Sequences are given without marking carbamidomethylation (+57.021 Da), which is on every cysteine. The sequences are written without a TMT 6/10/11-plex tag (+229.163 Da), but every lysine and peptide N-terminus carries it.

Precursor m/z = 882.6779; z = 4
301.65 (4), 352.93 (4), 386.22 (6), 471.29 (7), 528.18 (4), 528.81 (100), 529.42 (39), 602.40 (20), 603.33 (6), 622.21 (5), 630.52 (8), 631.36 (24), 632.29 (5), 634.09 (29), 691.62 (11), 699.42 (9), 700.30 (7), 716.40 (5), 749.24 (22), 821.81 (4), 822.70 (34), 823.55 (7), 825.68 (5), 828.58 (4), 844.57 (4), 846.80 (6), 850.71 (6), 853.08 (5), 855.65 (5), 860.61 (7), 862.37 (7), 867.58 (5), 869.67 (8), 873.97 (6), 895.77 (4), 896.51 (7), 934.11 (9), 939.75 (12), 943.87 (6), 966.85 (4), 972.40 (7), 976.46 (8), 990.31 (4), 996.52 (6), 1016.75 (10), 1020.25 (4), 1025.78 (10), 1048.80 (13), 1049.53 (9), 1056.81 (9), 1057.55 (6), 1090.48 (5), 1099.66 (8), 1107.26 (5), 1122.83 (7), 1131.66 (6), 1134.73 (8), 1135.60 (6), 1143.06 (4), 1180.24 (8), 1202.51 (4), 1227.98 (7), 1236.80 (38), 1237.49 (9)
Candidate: AGLCPDEDDM(ox)EGDSFFDDPIPKPEK (prob. 99%)
Elemental formula: C145[13C]12H238N31[15N]3O53S2; Monoisotopic mass: 3526.6729 Da; Precursor mass error: +2.7 ppm; Intensity explained: 56%; Bond coverage: 13 of 24; Neutral mass: 3526.682 Da; Order taken from the database: A1-L3, P5-E7, M10-E11, G12-D13, S14-F15, P21-K22, P23-K25
Peak identities: 471.29 [b3]; 528.81 [y5 2+]; 602.40 [y3]; 603.33 [y3 13C]; 631.36 [b4]; 632.29 [b4 13C]; 634.09 [y7 2+]; 691.62 [y8 2+]; 749.24 [y9 2+]; 822.70 [y10 2+]; 934.11 [b15-H2O 2+ or y20 3+]; 939.75 [y12 2+]; 972.40 [b7]; 1016.75 [b16 2+ or y14-H2O 2+]; 1025.78 [y14 2+]; 1056.81 [y5]; 1131.66 [b18 2+]; 1180.24 [b19 2+]; 1202.51 [b9]; 1236.80 [b20 2+]

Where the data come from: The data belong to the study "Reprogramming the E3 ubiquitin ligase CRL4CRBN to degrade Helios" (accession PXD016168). The specimen is from Homo sapiens. Urea lysis, reduction/alkylation, methanol/chloroform precipitation, LysC/trypsin digestion, TMT 11-plex labelling, high-pH reversed-phase fractionation into 24 pooled fractions; nanoLC 190 min gradient on Orbitrap Fusion Lumos. Enzyme: trypsin. Acquisition details: instrument Orbitrap Fusion Lumos, fragmentation CID. Expect fragment mass errors of up to 0.5 m/z.